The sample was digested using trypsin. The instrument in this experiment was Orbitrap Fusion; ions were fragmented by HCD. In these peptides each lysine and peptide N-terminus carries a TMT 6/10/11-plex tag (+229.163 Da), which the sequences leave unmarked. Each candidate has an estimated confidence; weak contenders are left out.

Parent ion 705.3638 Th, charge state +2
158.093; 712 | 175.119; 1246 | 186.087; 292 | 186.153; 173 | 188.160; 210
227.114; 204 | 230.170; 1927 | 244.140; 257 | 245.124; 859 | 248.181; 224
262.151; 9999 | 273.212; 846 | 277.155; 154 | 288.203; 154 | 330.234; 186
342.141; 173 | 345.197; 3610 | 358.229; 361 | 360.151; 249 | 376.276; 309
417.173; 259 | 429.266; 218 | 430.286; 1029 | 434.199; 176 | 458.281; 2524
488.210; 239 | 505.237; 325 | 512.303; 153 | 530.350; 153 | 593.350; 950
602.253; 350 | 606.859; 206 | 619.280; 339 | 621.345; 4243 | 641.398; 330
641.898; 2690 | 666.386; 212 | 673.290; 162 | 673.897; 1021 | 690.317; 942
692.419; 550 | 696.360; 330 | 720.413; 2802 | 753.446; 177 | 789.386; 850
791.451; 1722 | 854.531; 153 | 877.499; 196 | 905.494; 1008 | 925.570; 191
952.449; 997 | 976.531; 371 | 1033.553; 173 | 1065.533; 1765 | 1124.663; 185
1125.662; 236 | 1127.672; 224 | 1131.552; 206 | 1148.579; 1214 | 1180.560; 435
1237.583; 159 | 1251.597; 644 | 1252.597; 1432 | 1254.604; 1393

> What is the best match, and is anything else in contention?
DLYVANAGDSR
ID confidence: 99%
Runners-up: n/a

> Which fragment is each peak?
158.093  y_1-NH3+
175.119  y_1+
186.087  int AN
230.170  cleaved tag
244.140  y_2-H2O+
245.124  y_2-NH3+
262.151  y_2+
277.155  int LY
345.197  b_1+
360.151  y_3-NH3+
417.173  y_4-NH3+
430.286  a_2+
434.199  y_4+
458.281  b_2+
488.210  y_5-NH3+
505.237  y_5+
593.350  a_3+
602.253  y_6-NH3+
619.280  y_6+
621.345  b_3+
673.290  y_7-NH3+
690.317  y_7+
692.419  a_4+
696.360  precursor-H2O++
720.413  b_4+
789.386  y_8+
791.451  b_5+
877.499  a_6+
905.494  b_6+
952.449  y_9+
976.531  b_7+
1033.553  b_8+
1065.533  y_10+
1131.552  b_9-NH3+
1148.579  b_9+

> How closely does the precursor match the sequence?
The expected m/z is 705.3648, making the error -1.3 ppm.

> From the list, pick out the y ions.
y1, y2, y4, y5, y6, y7, y8, y9 and y10.

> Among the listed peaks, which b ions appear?
b1, b2, b3, b4, b5, b6, b7, b8 and b9.

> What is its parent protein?
Probable protein phosphatase CG10417 (CG10417, Q7K4Q5), residues 405 to 415.